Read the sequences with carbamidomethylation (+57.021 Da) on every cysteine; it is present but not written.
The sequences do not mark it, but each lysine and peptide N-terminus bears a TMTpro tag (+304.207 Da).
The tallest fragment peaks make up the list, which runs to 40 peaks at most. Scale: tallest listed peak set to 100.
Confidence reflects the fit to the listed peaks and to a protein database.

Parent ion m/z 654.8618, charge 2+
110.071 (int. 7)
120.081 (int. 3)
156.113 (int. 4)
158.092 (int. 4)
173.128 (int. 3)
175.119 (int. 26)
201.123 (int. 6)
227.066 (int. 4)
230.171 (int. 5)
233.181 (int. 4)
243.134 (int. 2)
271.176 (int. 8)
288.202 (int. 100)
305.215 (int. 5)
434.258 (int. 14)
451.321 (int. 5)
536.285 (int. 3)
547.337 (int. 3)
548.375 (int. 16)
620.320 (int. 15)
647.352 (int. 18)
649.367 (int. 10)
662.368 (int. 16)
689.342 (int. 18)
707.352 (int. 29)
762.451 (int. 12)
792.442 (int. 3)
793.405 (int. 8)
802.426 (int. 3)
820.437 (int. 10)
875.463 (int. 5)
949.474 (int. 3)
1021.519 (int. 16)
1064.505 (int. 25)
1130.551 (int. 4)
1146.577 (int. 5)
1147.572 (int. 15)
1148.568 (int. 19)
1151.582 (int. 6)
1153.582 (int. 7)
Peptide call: ELDMLDIR - fair / EIDMLDIR - speculative
Leucine and isoleucine cannot be told apart here.
Observed mass: 1307.709 Da
Fragment matches, taking the likeliest candidate: y1-NH3+ at 158.09, y1+ at 175.12, y2-NH3+ at 271.18, y2+ at 288.20, whole tag at 305.22, b1+ at 434.26, b2+ at 547.34, y5+ at 647.35, b3+ at 662.37, b4+ at 793.41, y7+ at 875.46, b6+ at 1021.52

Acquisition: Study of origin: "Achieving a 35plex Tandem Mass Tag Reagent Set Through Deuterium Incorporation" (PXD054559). Species sampled: Homo sapiens. Proteins were cut into peptides with trypsin. These are HCD spectra.